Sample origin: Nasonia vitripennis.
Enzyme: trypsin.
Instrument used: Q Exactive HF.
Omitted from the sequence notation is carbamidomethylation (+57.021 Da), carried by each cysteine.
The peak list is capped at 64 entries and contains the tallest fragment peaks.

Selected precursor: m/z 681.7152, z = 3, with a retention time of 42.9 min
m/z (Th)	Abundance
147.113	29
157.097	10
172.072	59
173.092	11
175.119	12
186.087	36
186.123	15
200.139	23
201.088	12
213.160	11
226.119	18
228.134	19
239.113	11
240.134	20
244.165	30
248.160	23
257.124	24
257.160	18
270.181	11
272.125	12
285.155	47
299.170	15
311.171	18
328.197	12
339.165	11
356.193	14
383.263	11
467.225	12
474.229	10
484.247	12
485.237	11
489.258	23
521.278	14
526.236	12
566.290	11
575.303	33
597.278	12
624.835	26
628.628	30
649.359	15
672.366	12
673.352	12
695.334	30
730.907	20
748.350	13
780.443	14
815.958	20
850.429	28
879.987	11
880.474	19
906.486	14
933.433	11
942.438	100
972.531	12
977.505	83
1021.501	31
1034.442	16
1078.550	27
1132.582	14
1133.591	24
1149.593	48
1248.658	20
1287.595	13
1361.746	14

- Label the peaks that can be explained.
  147.113	y1 +K
695.334	y6
977.505	y9 +PGK
489.258	y9++
1078.550	y10 +T
1149.593	y11 +A
575.303	y11++
1248.658	y12 +V
624.835	y12++
1361.746	y13 +L
730.907	y14++ +V
815.958	y16++ +AV
879.987	y17++ +Q
972.531	y19++ +GQ
157.097	b2 +VG
285.155	b3 +Q
484.247	b5 +QA
780.443	b16++
339.165	y6-H2O++
1132.582	y11-NH3
672.366	y13-H2O++
467.225	b5-NH3
566.290	b6-NH3
257.160	a3
173.092	int AT
186.087	int GQ
186.123	int GK
213.160	int VL
257.124	int QQ
270.181	int AVV
299.170	int QAV
383.263	int AVVL

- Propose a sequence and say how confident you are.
  VGQQAVVLVATPGKPNSSYK
Assignment confidence: 99%

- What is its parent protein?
  Nuclear respiratory factor 1 NLS/DNA-binding dimerisation domain-containing protein (100123022, A0A7M7QVH0), residues 111 to 130.

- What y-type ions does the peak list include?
  y1, y6, y9, y10, y11, y12, y13, y14, y16, y17 and y19.

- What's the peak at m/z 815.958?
  The peak at m/z 815.958 is y16++: the last 16 residues (AVVLVATPGKPNSSYK), charge 2+.